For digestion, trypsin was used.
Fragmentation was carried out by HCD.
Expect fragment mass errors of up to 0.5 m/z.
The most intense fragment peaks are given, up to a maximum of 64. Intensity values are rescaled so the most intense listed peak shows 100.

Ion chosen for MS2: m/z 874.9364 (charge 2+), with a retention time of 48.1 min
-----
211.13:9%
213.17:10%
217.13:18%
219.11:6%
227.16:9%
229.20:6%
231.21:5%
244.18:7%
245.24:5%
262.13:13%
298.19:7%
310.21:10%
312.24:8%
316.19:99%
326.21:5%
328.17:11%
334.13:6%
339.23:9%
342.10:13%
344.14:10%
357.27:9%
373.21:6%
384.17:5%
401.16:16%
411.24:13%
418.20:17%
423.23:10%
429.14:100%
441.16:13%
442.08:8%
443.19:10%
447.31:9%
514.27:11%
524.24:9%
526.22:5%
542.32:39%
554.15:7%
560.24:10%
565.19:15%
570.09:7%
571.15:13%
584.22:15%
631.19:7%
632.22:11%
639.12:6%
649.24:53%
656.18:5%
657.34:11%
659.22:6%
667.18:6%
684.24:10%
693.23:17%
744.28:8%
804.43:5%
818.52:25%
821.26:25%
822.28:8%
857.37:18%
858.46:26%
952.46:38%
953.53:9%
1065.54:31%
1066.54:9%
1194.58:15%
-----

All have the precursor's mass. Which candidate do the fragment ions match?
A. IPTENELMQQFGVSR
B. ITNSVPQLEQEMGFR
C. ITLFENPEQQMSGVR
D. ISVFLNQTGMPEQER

Pick A, IPTENELMQQFGVSR.

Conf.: 99%
Assigned peaks:
  211.13 b2+
  244.18 y2-H2O+
  262.13 y2+
  312.24 b3+
  344.14 y3-NH3+
  401.16 y4-NH3+
  411.24 y7++
  418.20 y4+
  423.23 b4-H2O+
  441.16 b4+
  565.19 y5+
  656.18 a6+
  667.18 b6-NH3+
  684.24 b6+
  693.23 y6+
  804.43 y7-NH3+
  818.52 y14++
  821.26 y7+
  822.28 y7+ M+1
  952.46 y8+
  953.53 y8+ M+1
  1065.54 y9+
  1066.54 y9+ M+1
  1194.58 y10+